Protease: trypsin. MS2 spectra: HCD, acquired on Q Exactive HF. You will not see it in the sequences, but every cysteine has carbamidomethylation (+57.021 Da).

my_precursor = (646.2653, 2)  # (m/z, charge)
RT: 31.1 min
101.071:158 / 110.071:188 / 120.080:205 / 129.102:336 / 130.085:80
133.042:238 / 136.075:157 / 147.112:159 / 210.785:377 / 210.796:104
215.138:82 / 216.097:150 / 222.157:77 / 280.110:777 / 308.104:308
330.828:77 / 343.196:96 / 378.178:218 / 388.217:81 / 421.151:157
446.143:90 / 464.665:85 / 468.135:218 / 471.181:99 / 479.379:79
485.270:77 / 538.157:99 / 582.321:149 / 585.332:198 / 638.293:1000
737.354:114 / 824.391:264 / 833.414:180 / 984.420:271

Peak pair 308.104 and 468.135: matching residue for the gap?
Difference 160.031, in line with cysteine (C) with carbamidomethylation (residue mass 160.031).

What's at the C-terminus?
Lysine (K)

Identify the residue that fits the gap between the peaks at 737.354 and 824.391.
Measured gap 87.037 versus residue mass 87.032: a match to serine (S).

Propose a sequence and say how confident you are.
CFCSVPYCAK 0.99

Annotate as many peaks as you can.
120.080 Imm-F; 129.102 y1-H2O; 130.085 y1-NH3; 133.042 a1; 136.075 Imm-Y; 147.112 y1; 280.110 a2; 308.104 b2; 378.178 y3; 421.151 internal-PYC; 468.135 b3; 638.293 y5; 737.354 y6; 824.391 y7; 984.420 y8

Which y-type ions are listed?
y1, y3, y5, y6, y7 and y8.

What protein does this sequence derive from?
Cysteine-rich motor neuron 1 protein-like (LOC116286641, A0A6P8GZY7, Actinia tenebrosa), residues 92 to 101.

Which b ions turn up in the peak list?
b2 and b3.